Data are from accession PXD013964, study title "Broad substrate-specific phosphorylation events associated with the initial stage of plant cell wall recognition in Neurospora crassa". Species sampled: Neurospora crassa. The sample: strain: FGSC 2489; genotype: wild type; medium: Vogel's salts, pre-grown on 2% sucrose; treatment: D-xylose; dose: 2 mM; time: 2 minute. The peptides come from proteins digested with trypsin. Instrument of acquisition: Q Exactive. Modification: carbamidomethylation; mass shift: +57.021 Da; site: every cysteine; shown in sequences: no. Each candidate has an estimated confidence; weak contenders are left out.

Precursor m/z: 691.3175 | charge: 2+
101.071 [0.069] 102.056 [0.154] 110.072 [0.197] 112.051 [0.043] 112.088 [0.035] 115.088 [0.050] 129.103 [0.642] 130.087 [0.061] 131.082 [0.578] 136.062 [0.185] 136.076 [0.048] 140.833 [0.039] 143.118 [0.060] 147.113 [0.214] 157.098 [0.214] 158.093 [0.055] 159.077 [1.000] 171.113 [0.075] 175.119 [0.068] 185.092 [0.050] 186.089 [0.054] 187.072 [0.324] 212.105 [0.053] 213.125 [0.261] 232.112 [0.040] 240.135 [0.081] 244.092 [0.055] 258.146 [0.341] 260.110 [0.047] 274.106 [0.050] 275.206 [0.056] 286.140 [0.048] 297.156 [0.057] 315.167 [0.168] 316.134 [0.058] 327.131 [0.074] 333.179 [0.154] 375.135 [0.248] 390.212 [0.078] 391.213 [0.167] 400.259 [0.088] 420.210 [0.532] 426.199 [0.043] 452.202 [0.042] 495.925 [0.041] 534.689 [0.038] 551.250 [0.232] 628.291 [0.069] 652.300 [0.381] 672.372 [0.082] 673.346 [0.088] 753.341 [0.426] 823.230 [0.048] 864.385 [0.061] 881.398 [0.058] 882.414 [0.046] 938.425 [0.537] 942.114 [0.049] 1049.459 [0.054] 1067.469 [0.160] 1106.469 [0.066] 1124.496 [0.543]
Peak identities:
| m/z | ion |
|---|---|
| 147.113 | y1+ +K |
| 333.179 | y3+ +GE |
| 420.210 | y4+ +S |
| 551.250 | y5+ +M |
| 652.300 | y6+ +T |
| 753.341 | y7+ +T |
| 881.398 | y8+ +Q |
| 938.425 | y9+ +G |
| 1067.469 | y10+ +E |
| 1124.496 | y11+ +G |
| 159.077 | b2+ +SA |
| 258.146 | b3+ +V |
| 315.167 | b4+ +G |
| 1049.459 | b11+ |
| 1106.469 | b12+ +G |
| 129.103 | y1-H2O+ |
| 130.087 | y1-NH3+ |
| 864.385 | y8-NH3+ |
| 240.135 | b3-H2O+ |
| 297.156 | b4-H2O+ |
| 426.199 | b5-H2O+ |
| 131.082 | a2+ |
| 143.118 | internal AV-CO |
| 157.098 | internal VG |
| 158.093 | internal GQ-CO |
| 171.113 | internal AV |
| 186.089 | internal GQ |
| 187.072 | internal GE |
| 244.092 | internal GEG |
| 274.106 | internal SGE |
| 286.140 | internal VGE |
| 101.071 | immonium Q |
| 102.056 | immonium E |
Peptide: SAVGEGQTTMSGEK
Match confidence: very high
Modifications: none | Elemental formula: C54H92N16O24S | Precursor mass error: +1.0 ppm | Share of listed intensity explained: 76% | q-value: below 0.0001 | Source protein: Actin cytoskeleton-regulatory complex protein pan-1 (pan-1, Q7SAT8) | Position in protein: 254-267 | Species: Neurospora crassa | Residues the ladder does not order: S1-A2